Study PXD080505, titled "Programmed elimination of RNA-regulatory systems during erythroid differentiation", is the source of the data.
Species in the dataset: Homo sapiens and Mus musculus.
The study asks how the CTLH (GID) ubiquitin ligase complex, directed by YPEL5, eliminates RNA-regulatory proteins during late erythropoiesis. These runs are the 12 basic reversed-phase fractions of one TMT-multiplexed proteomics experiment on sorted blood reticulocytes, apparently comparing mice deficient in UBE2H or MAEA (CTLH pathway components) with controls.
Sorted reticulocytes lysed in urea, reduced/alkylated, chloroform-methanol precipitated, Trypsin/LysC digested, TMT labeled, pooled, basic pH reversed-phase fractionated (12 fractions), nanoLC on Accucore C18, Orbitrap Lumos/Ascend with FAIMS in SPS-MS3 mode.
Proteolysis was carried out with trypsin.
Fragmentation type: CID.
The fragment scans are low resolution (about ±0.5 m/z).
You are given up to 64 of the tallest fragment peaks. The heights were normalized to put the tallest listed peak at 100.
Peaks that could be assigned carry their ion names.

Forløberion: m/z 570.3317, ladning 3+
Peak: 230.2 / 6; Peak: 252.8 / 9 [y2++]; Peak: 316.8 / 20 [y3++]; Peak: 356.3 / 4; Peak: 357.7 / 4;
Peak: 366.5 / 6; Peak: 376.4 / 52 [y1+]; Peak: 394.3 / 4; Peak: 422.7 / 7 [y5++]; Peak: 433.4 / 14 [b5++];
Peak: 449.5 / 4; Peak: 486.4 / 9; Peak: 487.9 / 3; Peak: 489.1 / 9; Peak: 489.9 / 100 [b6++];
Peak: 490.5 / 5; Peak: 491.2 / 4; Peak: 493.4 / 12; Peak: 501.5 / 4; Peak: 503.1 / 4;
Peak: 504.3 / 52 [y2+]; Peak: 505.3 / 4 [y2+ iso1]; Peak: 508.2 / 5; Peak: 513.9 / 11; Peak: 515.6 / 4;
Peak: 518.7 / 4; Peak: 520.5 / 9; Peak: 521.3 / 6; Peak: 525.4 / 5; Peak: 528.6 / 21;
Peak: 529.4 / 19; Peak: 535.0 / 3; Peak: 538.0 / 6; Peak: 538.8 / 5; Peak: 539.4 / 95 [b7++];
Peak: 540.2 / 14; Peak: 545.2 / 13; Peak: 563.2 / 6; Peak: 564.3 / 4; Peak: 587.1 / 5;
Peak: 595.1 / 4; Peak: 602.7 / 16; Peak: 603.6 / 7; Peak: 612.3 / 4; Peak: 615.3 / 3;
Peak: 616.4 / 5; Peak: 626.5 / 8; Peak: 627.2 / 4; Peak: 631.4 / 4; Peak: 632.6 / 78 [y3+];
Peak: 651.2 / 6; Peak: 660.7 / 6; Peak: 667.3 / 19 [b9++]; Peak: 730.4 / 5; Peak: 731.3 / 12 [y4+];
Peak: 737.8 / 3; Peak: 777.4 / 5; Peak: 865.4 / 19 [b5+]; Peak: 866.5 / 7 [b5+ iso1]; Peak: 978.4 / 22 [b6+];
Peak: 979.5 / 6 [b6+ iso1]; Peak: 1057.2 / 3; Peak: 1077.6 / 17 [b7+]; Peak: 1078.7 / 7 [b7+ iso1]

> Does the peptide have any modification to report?
Yes, report a TMT 6/10/11-plex tag on the N-terminus, carbamidomethylation on C1 and a TMT 6/10/11-plex tag on K10.

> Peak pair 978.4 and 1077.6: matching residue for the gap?
Gap 99.2: valine (V), residue mass 99.1.

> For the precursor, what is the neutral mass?
Result 1707.973 Da; calc: (m/z − 1.00728) × 3.

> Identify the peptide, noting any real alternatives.
#1 (tmt)-C(cam)LYAQLVQQK(tmt) - secure, 99%

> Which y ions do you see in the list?
y1, y2, y3, y4 and y5.

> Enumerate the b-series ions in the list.
b5, b6, b7 and b9.